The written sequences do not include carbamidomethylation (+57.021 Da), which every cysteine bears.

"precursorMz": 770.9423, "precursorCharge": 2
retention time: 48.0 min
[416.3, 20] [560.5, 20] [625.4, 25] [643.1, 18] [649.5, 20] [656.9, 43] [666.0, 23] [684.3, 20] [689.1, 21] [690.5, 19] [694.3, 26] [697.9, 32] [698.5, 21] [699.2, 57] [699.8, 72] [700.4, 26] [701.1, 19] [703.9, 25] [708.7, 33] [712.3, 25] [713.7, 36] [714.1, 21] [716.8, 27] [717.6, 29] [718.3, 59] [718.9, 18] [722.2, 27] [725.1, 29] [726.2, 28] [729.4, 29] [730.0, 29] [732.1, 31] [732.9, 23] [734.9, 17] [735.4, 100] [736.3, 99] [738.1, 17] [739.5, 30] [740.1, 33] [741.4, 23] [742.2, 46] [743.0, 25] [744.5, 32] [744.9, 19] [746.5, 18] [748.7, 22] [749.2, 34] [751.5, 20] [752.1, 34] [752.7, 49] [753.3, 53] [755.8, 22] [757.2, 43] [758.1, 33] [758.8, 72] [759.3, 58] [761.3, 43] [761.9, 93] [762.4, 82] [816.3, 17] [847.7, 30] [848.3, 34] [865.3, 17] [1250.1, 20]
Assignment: YKSSLDAFKQILK
Match probability: 90%
Mods: none | Error: +2.6 ppm | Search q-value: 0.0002 | Protein: ADP,ATP carrier protein 1, mitochondrial (AAC1, P31167) | Organism: Arabidopsis thaliana | Precursor neutral mass: 1539.870 Da | Order not shown by the fragments: Y1-K2, S3-D6, A7-K13
Fragment assignments:
847.7: y7
625.4: y11(2+)
694.3: b6
761.9: precursor-H2O(2+)

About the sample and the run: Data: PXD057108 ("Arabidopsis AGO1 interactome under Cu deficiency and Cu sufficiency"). The sample derives from Arabidopsis thaliana. Recorded for this sample: strain: Col-0; material: seedlings; time: 12 days growth; extract: Strep-Tactin affinity purification of TST-AGO1 complexes. Digest: trypsin. Mass spectrometer Orbitrap Fusion, fragmentation CID. Fragment tolerance: 0.5 m/z.